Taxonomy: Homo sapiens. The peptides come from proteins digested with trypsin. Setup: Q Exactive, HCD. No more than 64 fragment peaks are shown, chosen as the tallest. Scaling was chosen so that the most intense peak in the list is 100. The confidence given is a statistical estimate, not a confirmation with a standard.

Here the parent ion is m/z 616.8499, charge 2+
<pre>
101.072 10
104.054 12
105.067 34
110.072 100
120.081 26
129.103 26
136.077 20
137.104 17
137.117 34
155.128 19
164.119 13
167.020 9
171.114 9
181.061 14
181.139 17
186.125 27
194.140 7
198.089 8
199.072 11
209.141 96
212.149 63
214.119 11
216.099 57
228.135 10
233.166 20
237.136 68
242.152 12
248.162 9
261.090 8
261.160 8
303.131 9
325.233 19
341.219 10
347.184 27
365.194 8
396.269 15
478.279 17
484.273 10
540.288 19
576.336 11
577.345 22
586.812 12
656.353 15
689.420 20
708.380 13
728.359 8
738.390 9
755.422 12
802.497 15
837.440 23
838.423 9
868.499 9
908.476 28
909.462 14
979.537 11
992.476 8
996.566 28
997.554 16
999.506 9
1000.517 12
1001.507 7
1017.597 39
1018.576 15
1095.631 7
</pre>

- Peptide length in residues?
  11 residues.

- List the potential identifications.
  HVQLVMEAIGK(+8.01) (confidence 0.99)

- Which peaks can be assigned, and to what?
  - immonium H, 110.072
- a2, 209.141
- b2, 237.136
- y2, 212.149
- y1-H2O, 137.117
- y9, 996.566
- b8, 908.476
- b3-H2O, 347.184
- b7, 837.440
- b5, 577.345
- y1, 155.128
- y3, 325.233
- b4, 478.279
- y4, 396.269
- y6, 656.353
- b6, 708.380
- immonium M, 104.054
- internal-QL, 242.152
- y7, 755.422
- y9-NH3, 979.537
- internal-VQL, 341.219
- immonium Q, 101.072
- internal-VQ, 228.135
- y8, 868.499
- internal-IG, 171.114
- y7-NH3, 738.390
- internal-ME, 261.090
- b3, 365.194
- y10, 1095.631
- y2-H2O, 194.140

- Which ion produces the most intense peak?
  That peak, m/z 110.072, is immonium H: the immonium ion of histidine.

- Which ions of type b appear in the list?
  b2, b3, b4, b5, b6, b7 and b8.

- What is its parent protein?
  RRP12-like protein (RRP12, Q5JTH9), residues 981 to 991.